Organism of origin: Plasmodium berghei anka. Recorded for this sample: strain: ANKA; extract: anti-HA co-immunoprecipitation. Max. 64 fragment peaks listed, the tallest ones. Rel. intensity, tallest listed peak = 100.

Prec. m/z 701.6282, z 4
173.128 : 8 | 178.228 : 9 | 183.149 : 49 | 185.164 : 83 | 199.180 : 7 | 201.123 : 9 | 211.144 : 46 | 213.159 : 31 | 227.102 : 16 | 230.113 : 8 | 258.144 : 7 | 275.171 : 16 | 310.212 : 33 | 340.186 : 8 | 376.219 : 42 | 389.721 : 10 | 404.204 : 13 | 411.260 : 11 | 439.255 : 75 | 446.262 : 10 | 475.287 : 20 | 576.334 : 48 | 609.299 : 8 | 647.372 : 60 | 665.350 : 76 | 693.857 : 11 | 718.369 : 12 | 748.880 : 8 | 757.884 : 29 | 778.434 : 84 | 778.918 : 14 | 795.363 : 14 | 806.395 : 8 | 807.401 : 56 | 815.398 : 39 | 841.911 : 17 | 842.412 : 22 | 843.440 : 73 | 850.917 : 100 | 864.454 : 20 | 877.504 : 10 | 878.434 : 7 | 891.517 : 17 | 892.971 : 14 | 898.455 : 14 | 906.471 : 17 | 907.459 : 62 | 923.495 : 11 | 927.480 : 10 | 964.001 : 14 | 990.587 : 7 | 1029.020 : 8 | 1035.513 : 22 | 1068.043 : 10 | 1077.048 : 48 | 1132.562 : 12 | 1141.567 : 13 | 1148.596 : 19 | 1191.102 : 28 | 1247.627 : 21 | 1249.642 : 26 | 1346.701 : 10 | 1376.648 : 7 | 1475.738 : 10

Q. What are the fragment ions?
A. [(275.171, "y2 +QK"), (376.219, "y3 +T"), (475.287, "y4 +V"), (576.334, "y5 +T"), (647.372, "y6 +A"), (807.401, "y7 +C[Carbamidomethyl]"), (404.204, "y7++"), (906.471, "y8 +V"), (1035.513, "y9 +E"), (1148.596, "y10 +I"), (1249.642, "y11 +T"), (693.857, "y12++ +H"), (757.884, "y14++ +GA"), (815.398, "y15++ +D"), (850.917, "y16++ +A"), (907.459, "y17++ +L"), (964.001, "y18++ +I"), (1077.048, "y20++ +PE"), (718.369, "y20+++"), (1141.567, "y21++ +E"), (1191.102, "y22++ +V"), (864.454, "y24+++ +PI"), (213.159, "b2 +LV"), (310.212, "b3 +P"), (877.504, "b8"), (990.587, "b9 +I"), (258.144, "y2-NH3"), (748.880, "y14-H2O++"), (806.395, "y15-H2O++"), (841.911, "y16-H2O++"), (898.455, "y17-H2O++"), (1068.043, "y20-H2O++"), (1132.562, "y21-H2O++"), (185.164, "a2"), (173.128, "internal-TV-CO"), (183.149, "internal-PI-CO"), (201.123, "internal-TV"), (211.144, "internal-PI"), (227.102, "internal-EP"), (230.113, "internal-TQ"), (340.186, "internal-PEI"), (439.255, "internal-PIVE"), (665.350, "internal-PIVEPE"), (842.412, "y16-H2O++ M+1")]

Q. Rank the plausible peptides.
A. LVPIVEPEILADGAHTIEVC[Carbamidomethyl]ATVTQK
Reliability: 0.99
Alternatives: -

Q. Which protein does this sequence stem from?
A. Fructose-bisphosphate aldolase 2 (ALDO2, P49577), residues 190 to 215.